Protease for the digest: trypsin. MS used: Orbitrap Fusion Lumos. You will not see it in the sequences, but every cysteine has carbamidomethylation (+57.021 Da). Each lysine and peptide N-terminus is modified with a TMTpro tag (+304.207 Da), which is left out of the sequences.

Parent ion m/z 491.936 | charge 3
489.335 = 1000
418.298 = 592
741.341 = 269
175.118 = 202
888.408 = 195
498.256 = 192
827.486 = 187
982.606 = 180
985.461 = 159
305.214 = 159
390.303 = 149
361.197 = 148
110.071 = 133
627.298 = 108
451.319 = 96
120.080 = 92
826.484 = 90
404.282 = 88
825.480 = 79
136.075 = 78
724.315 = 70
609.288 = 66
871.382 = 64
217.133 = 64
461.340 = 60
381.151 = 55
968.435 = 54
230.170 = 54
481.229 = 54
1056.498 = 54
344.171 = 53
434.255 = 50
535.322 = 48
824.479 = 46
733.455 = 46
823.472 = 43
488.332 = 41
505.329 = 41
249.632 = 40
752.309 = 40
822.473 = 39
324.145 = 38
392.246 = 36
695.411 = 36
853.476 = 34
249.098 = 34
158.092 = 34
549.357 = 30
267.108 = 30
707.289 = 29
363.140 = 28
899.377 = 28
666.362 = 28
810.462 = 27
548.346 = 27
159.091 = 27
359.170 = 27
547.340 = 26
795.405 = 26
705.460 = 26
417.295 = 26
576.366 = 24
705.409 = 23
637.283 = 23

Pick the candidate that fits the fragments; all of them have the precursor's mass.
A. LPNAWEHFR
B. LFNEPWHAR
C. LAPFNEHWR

Option C, LAPFNEHWR. b and y ions with a match: 3 for A, 4 for B and 12 for C.

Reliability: 0.99
Assigned peaks:
175.118  y1
361.197  y2
498.256  y3
249.632  y3 2+
627.298  y4
741.341  y5
888.408  y6
985.461  y7
1056.498  y8
418.298  b1
489.335  b2
733.455  b4
158.092  y1-NH3
344.171  y2-NH3
481.229  y3-NH3
609.288  y4-H2O
724.315  y5-NH3
871.382  y6-NH3
968.435  y7-NH3
390.303  a1
461.340  a2
705.460  a4
249.098  internal-EH-H2O
267.108  internal-EH
324.145  internal-HW
359.170  internal-PFN
363.140  internal-NEH-H2O
381.151  internal-NEH
110.071  immonium H
120.080  immonium F
159.091  immonium W
305.214  intact tag